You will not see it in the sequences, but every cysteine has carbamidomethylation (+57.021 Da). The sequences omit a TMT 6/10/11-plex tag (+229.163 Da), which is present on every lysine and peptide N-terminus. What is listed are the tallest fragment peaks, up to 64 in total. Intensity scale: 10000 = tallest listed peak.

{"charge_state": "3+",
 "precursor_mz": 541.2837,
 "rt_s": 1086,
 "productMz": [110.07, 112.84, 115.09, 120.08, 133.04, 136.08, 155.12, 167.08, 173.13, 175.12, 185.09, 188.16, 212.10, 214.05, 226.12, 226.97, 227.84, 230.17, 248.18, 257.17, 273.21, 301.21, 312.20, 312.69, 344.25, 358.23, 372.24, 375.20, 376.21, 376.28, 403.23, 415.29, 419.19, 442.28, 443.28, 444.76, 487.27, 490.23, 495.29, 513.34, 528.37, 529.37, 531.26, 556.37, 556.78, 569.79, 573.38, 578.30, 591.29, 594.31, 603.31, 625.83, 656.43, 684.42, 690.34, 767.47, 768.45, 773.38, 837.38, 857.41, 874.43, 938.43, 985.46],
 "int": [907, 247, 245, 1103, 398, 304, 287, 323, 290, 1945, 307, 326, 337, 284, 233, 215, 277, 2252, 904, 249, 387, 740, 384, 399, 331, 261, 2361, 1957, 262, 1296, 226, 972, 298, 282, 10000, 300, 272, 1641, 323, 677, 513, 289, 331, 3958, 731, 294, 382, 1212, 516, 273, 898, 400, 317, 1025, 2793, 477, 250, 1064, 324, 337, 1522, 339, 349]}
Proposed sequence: AAAIQTM[Oxidation]SLDAER
Estimated confidence: almost certain
Monoisotopic mass: 1620.8344 Da | Intensity explained: 68% | Bonds covered: 11 of 12 | Protein: Semaphorin-7A (SEMA7A, O75326) | Measured neutral mass: 1620.829 Da | Order not fixed by the main ion series: A11-E12
Annotated peaks: [(175.12, "y1"), (230.17, "whole tag"), (273.21, "a1"), (301.21, "b1"), (344.25, "a2"), (372.24, "b2"), (375.20, "y3"), (415.29, "a3"), (419.19, "y7^2+"), (443.28, "b3"), (490.23, "y4"), (528.37, "a4"), (556.37, "b4"), (603.31, "y5"), (656.43, "a5"), (684.42, "b5"), (690.34, "y6"), (767.47, "b6-H2O"), (768.45, "b6-NH3"), (773.38, "y7-CH4SO"), (837.38, "y7"), (874.43, "y8-CH4SO"), (938.43, "y8")]

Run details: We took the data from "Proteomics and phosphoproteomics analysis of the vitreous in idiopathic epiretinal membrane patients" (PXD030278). The sample was prepared from Homo sapiens. The sample: material: vitreous humor. Cleaved with trypsin. Instrument and fragmentation method: Orbitrap Exploris 480, HCD.